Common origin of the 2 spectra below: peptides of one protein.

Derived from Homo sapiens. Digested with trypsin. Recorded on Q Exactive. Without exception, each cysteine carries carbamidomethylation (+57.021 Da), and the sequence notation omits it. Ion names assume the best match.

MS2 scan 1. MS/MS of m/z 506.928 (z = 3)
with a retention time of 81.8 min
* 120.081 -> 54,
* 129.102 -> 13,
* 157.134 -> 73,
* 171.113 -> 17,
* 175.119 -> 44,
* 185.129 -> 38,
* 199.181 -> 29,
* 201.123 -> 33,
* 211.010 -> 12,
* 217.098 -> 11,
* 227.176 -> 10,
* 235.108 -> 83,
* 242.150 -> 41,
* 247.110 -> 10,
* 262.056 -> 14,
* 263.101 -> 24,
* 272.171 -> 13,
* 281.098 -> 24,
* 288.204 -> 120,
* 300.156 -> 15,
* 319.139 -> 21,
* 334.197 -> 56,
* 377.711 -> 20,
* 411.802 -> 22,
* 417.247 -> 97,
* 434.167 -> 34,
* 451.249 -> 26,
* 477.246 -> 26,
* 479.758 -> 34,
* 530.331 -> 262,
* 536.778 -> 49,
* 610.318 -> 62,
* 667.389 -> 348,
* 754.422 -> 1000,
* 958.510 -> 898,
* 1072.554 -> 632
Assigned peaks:
* 175.12 = y1
* 288.20 = y2
* 417.25 = y3
* 530.33 = y4
* 667.39 = y5
* 334.20 = y5^2+
* 754.42 = y6
* 377.71 = y6^2+
* 451.25 = y7^2+
* 958.51 = y8
* 479.76 = y8^2+
* 1072.55 = y9
* 536.78 = y9^2+
* 610.32 = y10^2+
* 185.13 = b2
* 300.16 = b3
* 157.13 = a2
* 217.10 = int(FS-18)
* 235.11 = int(FS)
* 263.10 = int(DF)
* 319.14 = int(FNG)
* 434.17 = int(DFNG)
* 120.08 = immonium F
Likeliest peptide: LADFNGFSHLELR
Certainty: 0.99

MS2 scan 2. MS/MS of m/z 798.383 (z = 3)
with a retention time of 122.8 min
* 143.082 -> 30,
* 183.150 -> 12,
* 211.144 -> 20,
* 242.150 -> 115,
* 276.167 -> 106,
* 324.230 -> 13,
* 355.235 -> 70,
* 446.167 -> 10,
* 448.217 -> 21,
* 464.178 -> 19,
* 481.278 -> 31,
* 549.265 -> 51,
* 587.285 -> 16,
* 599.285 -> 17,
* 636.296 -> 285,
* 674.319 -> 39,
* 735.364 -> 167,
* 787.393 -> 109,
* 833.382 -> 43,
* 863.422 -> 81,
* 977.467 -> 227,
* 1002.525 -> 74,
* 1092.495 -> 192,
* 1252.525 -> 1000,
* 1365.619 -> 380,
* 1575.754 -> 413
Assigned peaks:
* 276.17 = y2
* 448.22 = y4
* 549.27 = y5
* 636.30 = y6
* 735.36 = y7
* 863.42 = y8
* 977.47 = y9
* 1092.50 = y10
* 1252.53 = y11
* 1365.62 = y12
* 1575.75 = y14
* 143.08 = b1
* 242.15 = b2
* 355.24 = b3
* 481.28 = b5-18
* 183.15 = int(PL-28)
* 211.14 = int(PL)
* 324.23 = int(PLI)
* 599.29 = int(PLICD)
Likeliest peptide: (+43.01)-VVISGFGDPLICDNQVSTGDTR
Certainty: 0.90

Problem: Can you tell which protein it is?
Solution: Agrin (AGRN, O00468).